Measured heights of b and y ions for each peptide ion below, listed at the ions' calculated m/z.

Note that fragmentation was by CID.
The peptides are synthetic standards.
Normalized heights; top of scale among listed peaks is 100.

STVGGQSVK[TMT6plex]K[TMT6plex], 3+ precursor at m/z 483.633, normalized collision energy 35
Ion at 189.09, int. 4 b2 | Ion at 288.16, int. 2 b3 | Ion at 345.18, int. 5 b4 | Ion at 367.27, int. 26 y2++
Ion at 376.28, int. 19 y1 | Ion at 402.20, int. 2 b5 | Ion at 416.80, int. 17 y3++ | Ion at 460.32, int. 28 y4++
Ion at 524.35, int. 15 y5++ | Ion at 530.26, int. 4 b6 | Ion at 537.31, int. 8 b9++ | Ion at 552.86, int. 27 y6++
Ion at 581.37, int. 100 y7++ | Ion at 617.29, int. 3 b7 | Ion at 630.91, int. 38 y8++ | Ion at 681.43, int. 1 y9++
Ion at 716.36, int. 3 b8

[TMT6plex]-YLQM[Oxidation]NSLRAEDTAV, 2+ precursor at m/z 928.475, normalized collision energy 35
Ion at 393.23, int. 6 b1 | Ion at 506.32, int. 5 b2 | Ion at 626.34, int. 3 b8++ | Ion at 634.38, int. 6 b3
Ion at 726.38, int. 16 b10++ | Ion at 761.38, int. 4 y7 | Ion at 781.41, int. 2 b4 | Ion at 783.89, int. 100 b11++
Ion at 834.42, int. 12 b12++ | Ion at 869.94, int. 33 b13++ | Ion at 874.46, int. 8 y8 | Ion at 961.49, int. 2 y9
Ion at 982.49, int. 2 b6 | Ion at 1075.54, int. 2 y10 | Ion at 1095.57, int. 2 b7 | Ion at 1222.57, int. 2 y11
Ion at 1350.63, int. 3 y12 | Ion at 1463.72, int. 4 y13

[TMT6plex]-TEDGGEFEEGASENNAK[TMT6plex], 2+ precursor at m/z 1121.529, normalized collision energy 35
Ion at 331.22, int. 2 b1 | Ion at 376.28, int. 10 y1 | Ion at 447.31, int. 9 y2 | Ion at 460.26, int. 13 b2
Ion at 561.36, int. 7 y3 | Ion at 574.79, int. 5 y9++ | Ion at 575.29, int. 100 b3 | Ion at 632.31, int. 5 b4
Ion at 675.40, int. 21 y4 | Ion at 689.33, int. 8 b5 | Ion at 804.44, int. 10 y5 | Ion at 805.88, int. 2 y13++
Ion at 818.37, int. 33 b6 | Ion at 891.47, int. 28 y6 | Ion at 956.42, int. 2 y16++ | Ion at 962.51, int. 8 y7
Ion at 965.44, int. 19 b7 | Ion at 1019.53, int. 59 y8 | Ion at 1094.48, int. 36 b8 | Ion at 1148.57, int. 25 y9
Ion at 1223.53, int. 37 b9 | Ion at 1277.62, int. 14 y10 | Ion at 1280.55, int. 9 b10 | Ion at 1351.59, int. 17 b11
Ion at 1424.69, int. 23 y11 | Ion at 1438.62, int. 6 b12 | Ion at 1553.73, int. 4 y12 | Ion at 1567.66, int. 12 b13
Ion at 1610.75, int. 5 y13 | Ion at 1667.77, int. 76 y14 | Ion at 1681.70, int. 5 b14 | Ion at 1782.80, int. 8 y15
Ion at 1795.75, int. 6 b15 | Ion at 1866.78, int. 8 b16 | Ion at 1911.84, int. 3 y16

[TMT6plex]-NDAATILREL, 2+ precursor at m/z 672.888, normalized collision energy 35
Ion at 344.21, int. 12 b1 | Ion at 417.25, int. 5 y3 | Ion at 459.24, int. 100 b2 | Ion at 530.28, int. 21 b3
Ion at 542.82, int. 62 b8++ | Ion at 601.31, int. 18 b4 | Ion at 607.34, int. 37 b9++ | Ion at 643.41, int. 10 y5
Ion at 702.36, int. 26 b5 | Ion at 744.46, int. 8 y6 | Ion at 815.45, int. 40 b6 | Ion at 886.54, int. 100 y8
Ion at 928.53, int. 19 b7 | Ion at 1001.56, int. 13 y9

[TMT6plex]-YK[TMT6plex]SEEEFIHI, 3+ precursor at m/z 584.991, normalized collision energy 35
Ion at 269.16, int. 8 y2 | Ion at 483.79, int. 2 b4++ | Ion at 502.24, int. 2 y8++ | Ion at 529.31, int. 6 y4
Ion at 548.31, int. 4 b5++ | Ion at 612.83, int. 16 b6++ | Ion at 686.36, int. 58 b7++ | Ion at 742.91, int. 100 b8++
Ion at 811.43, int. 3 b9++

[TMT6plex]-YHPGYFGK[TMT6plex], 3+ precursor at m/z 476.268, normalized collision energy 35
Ion at 265.65, int. 1 b2++ | Ion at 290.69, int. 4 y3++ | Ion at 314.18, int. 3 b3++ | Ion at 342.69, int. 39 b4++
Ion at 372.22, int. 2 y4++ | Ion at 376.28, int. 7 y1 | Ion at 393.23, int. 4 b1 | Ion at 400.73, int. 1 y5++
Ion at 424.22, int. 47 b5++ | Ion at 433.30, int. 50 y2 | Ion at 449.26, int. 100 y6++ | Ion at 497.75, int. 19 b6++
Ion at 517.78, int. 2 y7++ | Ion at 526.26, int. 4 b7++ | Ion at 530.29, int. 92 b2 | Ion at 580.37, int. 40 y3
Ion at 627.35, int. 1 b3 | Ion at 684.37, int. 3 b4 | Ion at 743.43, int. 14 y4 | Ion at 800.45, int. 5 y5
Ion at 847.43, int. 2 b5

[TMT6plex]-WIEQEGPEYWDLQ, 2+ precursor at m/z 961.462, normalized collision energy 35
Ion at 375.19, int. 5 y3 | Ion at 416.25, int. 13 b1 | Ion at 529.33, int. 36 b2 | Ion at 561.27, int. 12 y4
Ion at 658.38, int. 55 b3 | Ion at 724.33, int. 8 y5 | Ion at 786.43, int. 47 b4 | Ion at 915.48, int. 94 b5
Ion at 950.43, int. 4 y7 | Ion at 972.50, int. 51 b6 | Ion at 1007.45, int. 20 y8 | Ion at 1136.49, int. 10 y9
Ion at 1198.59, int. 78 b8 | Ion at 1264.55, int. 10 y10 | Ion at 1361.66, int. 100 b9 | Ion at 1393.59, int. 10 y11
Ion at 1506.67, int. 2 y12 | Ion at 1547.74, int. 39 b10 | Ion at 1662.76, int. 19 b11 | Ion at 1775.85, int. 4 b12

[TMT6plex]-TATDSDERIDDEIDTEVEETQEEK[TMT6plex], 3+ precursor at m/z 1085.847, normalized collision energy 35
Ion at 331.22, int. 3 b1 | Ion at 376.28, int. 12 y1 | Ion at 402.26, int. 3 b2 | Ion at 432.24, int. 1 y5++
Ion at 503.30, int. 4 b3 | Ion at 505.32, int. 11 y2 | Ion at 553.27, int. 6 b8++ | Ion at 610.81, int. 2 y8++
Ion at 618.33, int. 35 b4 | Ion at 634.36, int. 8 y3 | Ion at 667.33, int. 38 b10++ | Ion at 675.34, int. 1 y9++
Ion at 705.36, int. 3 b5 | Ion at 724.84, int. 46 b11++ | Ion at 725.86, int. 1 y10++ | Ion at 762.42, int. 7 y4
Ion at 783.37, int. 1 y11++ | Ion at 789.36, int. 18 b12++ | Ion at 820.39, int. 80 b6 | Ion at 839.91, int. 2 y12++
Ion at 845.90, int. 12 b13++ | Ion at 863.47, int. 22 y5 | Ion at 903.42, int. 56 b14++ | Ion at 949.43, int. 10 b7
Ion at 953.94, int. 9 b15++ | Ion at 961.95, int. 3 y14++ | Ion at 992.51, int. 14 y6 | Ion at 1018.46, int. 25 b16++
Ion at 1019.46, int. 9 y15++ | Ion at 1067.99, int. 11 b17++ | Ion at 1076.00, int. 8 y16++ | Ion at 1105.53, int. 1 b8
Ion at 1121.55, int. 14 y7 | Ion at 1132.52, int. 15 b18++ | Ion at 1154.06, int. 14 y17++ | Ion at 1197.04, int. 8 b19++
Ion at 1218.62, int. 100 b9 | Ion at 1220.62, int. 16 y8 | Ion at 1247.56, int. 7 b20++ | Ion at 1276.09, int. 3 y19++
Ion at 1311.59, int. 16 b21++ | Ion at 1319.61, int. 48 y20++ | Ion at 1333.64, int. 9 b10 | Ion at 1349.66, int. 3 y9
Ion at 1376.11, int. 12 b22++ | Ion at 1427.64, int. 4 y22++ | Ion at 1440.63, int. 10 b23++ | Ion at 1448.67, int. 4 b11
Ion at 1450.71, int. 55 y10 | Ion at 1463.16, int. 7 y23++ | Ion at 1565.74, int. 9 y11 | Ion at 1577.71, int. 3 b12
Ion at 1678.82, int. 7 y12 | Ion at 1805.82, int. 3 b14 | Ion at 1807.86, int. 22 y13 | Ion at 1922.89, int. 10 y14

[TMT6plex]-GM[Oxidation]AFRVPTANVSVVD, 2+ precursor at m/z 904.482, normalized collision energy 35
Ion at 645.84, int. 15 b10++ | Ion at 695.38, int. 20 b11++ | Ion at 738.90, int. 55 b12++ | Ion at 788.43, int. 85 b13++
Ion at 808.43, int. 5 b5 | Ion at 837.96, int. 100 b14++